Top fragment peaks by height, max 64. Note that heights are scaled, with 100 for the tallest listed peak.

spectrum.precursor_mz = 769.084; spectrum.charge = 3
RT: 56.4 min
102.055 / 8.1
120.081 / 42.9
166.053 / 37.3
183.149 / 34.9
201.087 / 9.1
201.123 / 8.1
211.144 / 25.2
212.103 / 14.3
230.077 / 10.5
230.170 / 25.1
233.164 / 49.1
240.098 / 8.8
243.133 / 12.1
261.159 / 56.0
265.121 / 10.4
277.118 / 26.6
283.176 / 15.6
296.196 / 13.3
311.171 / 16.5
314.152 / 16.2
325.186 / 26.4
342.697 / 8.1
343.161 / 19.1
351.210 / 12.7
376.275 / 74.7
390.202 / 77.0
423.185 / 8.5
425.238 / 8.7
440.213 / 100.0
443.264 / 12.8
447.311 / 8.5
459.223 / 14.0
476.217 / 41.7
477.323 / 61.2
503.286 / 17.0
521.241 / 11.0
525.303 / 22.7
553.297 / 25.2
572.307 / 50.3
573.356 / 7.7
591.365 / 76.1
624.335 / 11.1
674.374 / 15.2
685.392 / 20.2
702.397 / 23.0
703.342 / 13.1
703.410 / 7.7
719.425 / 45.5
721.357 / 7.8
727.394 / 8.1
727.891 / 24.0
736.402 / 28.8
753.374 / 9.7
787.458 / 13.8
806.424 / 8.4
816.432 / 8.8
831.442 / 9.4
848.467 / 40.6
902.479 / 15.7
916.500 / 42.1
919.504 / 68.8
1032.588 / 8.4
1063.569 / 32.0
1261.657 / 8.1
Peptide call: LFEIMSIPLNDIAEQNTK[TMT6plex] - very strong
Modifications: a TMT 6/10/11-plex tag on K18
Formula: C100[13C]4H170N23[15N]O32S
Calculated mass: 2304.2238 Da
Explained intensity: 71%
Taxon: Oceanidesulfovibrio marinus
Observed mass: 2304.230 Da
Fragment ions:
102.055 imm(E)
120.081 imm(F)
183.149 internal-IP-CO
201.087 internal-AE
201.123 internal-SI
211.144 internal-IP
230.077 internal-ND
230.170 intact tag
233.164 a2
243.133 internal-EI
261.159 b2
277.118 internal-FE
325.186 internal-PLN
343.161 internal-LND
351.210 y4-H2O++
376.275 y1
390.202 b3
440.213 internal-PLND
477.323 y2
503.286 b4
521.241 internal-FEIM
553.297 internal-PLNDI
573.356 y3-H2O
591.365 y3
624.335 internal-PLNDIA
702.397 y4-NH3
703.342 b6-H2O
719.425 y4
721.357 b6
727.394 y11-H2O++
727.891 y11-NH3++
736.402 y11++
816.432 b7-H2O
831.442 y5-NH3
848.467 y5
902.479 y6-NH3
919.504 y6
1032.588 y7
1261.657 y9

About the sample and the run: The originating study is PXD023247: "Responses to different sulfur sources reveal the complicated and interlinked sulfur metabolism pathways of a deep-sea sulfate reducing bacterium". Sample: Oceanidesulfovibrio marinus. The sample: run type: fraction series; strain: CS1; material: cells. enzyme=trypsin. Tandem mass spectra were obtained on Q Exactive Plus by means of HCD fragmentation.